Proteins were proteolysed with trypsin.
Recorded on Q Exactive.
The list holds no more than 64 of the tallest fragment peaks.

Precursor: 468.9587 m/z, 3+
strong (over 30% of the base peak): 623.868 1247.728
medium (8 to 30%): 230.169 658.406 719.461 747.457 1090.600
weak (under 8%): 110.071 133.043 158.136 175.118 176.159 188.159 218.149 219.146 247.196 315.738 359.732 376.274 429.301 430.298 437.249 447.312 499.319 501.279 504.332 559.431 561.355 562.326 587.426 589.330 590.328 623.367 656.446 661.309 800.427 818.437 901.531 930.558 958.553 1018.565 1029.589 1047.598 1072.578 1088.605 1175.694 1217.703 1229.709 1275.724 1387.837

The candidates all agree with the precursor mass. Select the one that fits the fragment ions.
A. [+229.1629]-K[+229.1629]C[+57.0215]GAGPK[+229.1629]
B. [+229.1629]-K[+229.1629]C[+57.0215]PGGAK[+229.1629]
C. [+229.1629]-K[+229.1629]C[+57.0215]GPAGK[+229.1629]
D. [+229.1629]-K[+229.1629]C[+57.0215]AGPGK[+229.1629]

Answer: B

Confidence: 0.99
Labelled peaks: 133.043 = C(cam) immonium | 230.169 = whole tag | 376.274 = y1 | 429.301 = y2-H2O | 447.312 = y2 | 504.332 = y3 | 559.431 = a1 | 561.355 = y4 | 587.426 = b1 | 658.406 = y5 | 719.461 = a2 | 747.457 = b2 | 818.437 = y6 | 901.531 = b4 | 930.558 = a5 | 958.553 = b5 | 1029.589 = b6